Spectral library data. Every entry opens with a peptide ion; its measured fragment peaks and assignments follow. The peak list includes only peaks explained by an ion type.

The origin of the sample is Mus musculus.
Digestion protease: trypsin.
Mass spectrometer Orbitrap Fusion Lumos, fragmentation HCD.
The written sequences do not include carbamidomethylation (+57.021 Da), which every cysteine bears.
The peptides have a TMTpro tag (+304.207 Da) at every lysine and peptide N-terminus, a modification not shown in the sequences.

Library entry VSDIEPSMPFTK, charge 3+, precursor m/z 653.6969
[848.469, 1.00] b5 / [796.490, 0.79] y4 / [552.368, 0.58] y2 / [606.342, 0.58] b3 / [719.427, 0.40] b4 / [451.320, 0.31] y1 / [699.437, 0.31] y3 / [217.134, 0.25] internal-PF-CO / [167.082, 0.20] internal-PS-H2O / [398.748, 0.19] y4++
[1032.554, 0.18] b7 / [404.283, 0.16] b1 / [185.092, 0.16] internal-PS / [389.743, 0.13] y4-H2O++ / [245.129, 0.13] internal-PF / [104.053, 0.11] M immonium / [157.097, 0.08] internal-PS-CO / [820.476, 0.08] a5 / [305.214, 0.07] intact tag / [298.122, 0.07] internal-PSM-H2O
[102.055, 0.06] E immonium / [778.479, 0.05] y4-H2O / [120.081, 0.05] F immonium / [1163.594, 0.05] b8 / [491.315, 0.05] b2 / [1145.584, 0.05] b8-H2O / [681.428, 0.04] y3-H2O / [346.176, 0.04] internal-PFT / [464.268, 0.04] y5++ / [1135.600, 0.04] a8
[534.358, 0.03] y2-H2O / [341.217, 0.03] y3-H2O++ / [376.288, 0.03] a1 / [927.531, 0.03] y5 / [1004.559, 0.03] a7 / [945.521, 0.02] b6 / [1111.616, 0.02] y7 / [316.132, 0.02] internal-PSM / [830.459, 0.02] b5-H2O / [249.124, 0.02] internal-FT
[556.312, 0.02] y7++
Confidence: 99%

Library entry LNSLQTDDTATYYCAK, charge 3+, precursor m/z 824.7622
[451.320, 1.00] y1 / [682.389, 0.85] y3 / [860.516, 0.84] b5 / [732.458, 0.83] b4 / [522.358, 0.71] y2 / [845.450, 0.65] y4 / [619.374, 0.59] b3 / [136.076, 0.46] Y immonium / [305.215, 0.29] intact tag / [1008.518, 0.28] y5
[532.342, 0.24] b2 / [1191.616, 0.20] b8 / [1076.586, 0.20] b7 / [961.569, 0.19] b6 / [217.082, 0.17] internal-TD / [1109.575, 0.16] y6 / [332.109, 0.16] internal-TDD / [1446.739, 0.15] b11-H2O / [1292.674, 0.12] b9 / [704.463, 0.12] a4
[832.518, 0.12] a5 / [418.300, 0.11] b1 / [299.139, 0.10] internal-YY-CO / [341.700, 0.09] y3++ / [601.364, 0.09] b3-H2O / [327.133, 0.09] internal-YY / [230.114, 0.07] internal-QT / [212.103, 0.07] internal-QT-H2O / [101.071, 0.07] Q immonium
Confidence: 99%

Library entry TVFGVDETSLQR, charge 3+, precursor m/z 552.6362
[709.421, 1.00] b4 / [848.412, 0.76] y7 / [505.331, 0.74] b2 / [120.081, 0.55] F immonium / [604.342, 0.49] y5 / [406.262, 0.36] b1 / [503.294, 0.35] y4 / [652.399, 0.30] b3 / [733.384, 0.29] y6 / [305.215, 0.28] intact tag
[175.119, 0.18] y1 / [245.077, 0.17] internal-DE / [1004.501, 0.13] y9 / [808.489, 0.12] b5 / [830.401, 0.12] y7-H2O / [416.262, 0.11] y3 / [715.374, 0.11] y6-H2O / [487.320, 0.10] b2-H2O / [217.082, 0.10] internal-DE-CO / [477.336, 0.10] a2
[303.178, 0.09] y2 / [923.519, 0.09] b6 / [286.152, 0.09] y2-NH3 / [102.055, 0.08] E immonium / [780.494, 0.07] a5 / [157.097, 0.06] internal-GV / [215.103, 0.05] internal-VD / [624.404, 0.05] a3 / [272.124, 0.05] internal-GVD / [947.478, 0.04] y8
[419.193, 0.04] internal-FGVD / [399.235, 0.04] y3-NH3 / [691.411, 0.04] b4-H2O / [205.097, 0.04] internal-FG
Confidence: 99%